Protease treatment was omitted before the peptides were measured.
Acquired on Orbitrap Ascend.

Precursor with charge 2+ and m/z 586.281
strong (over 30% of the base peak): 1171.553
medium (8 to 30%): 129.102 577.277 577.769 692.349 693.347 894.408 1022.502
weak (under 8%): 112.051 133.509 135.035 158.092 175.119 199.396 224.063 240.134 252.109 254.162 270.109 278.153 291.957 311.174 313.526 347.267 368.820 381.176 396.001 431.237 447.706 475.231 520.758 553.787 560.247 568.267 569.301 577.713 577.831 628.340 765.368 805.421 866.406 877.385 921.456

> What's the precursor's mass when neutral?
1170.547 Da, where the mass equals 2 times (m/z − 1.00728).

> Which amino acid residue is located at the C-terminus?
Residue: methionine (M).

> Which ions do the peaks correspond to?
m/z 252.109: b2
m/z 278.153: y2
m/z 447.706: b7++
m/z 577.277: precursor-H2O++
m/z 577.769: precursor-NH3++
m/z 765.368: b6
m/z 805.421: y6
m/z 877.385: b7-NH3
m/z 894.408: b7
m/z 1022.502: b8
m/z 1171.553: precursor

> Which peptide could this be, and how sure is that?
1) NHDREIEKM (0.99)

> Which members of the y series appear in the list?
y2 and y6.

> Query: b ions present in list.
b2, b6, b7 and b8.

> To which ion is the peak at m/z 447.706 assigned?
m/z 447.706 is identified as b7++, representing the first 7 residues (NHDREIE), charge 2+.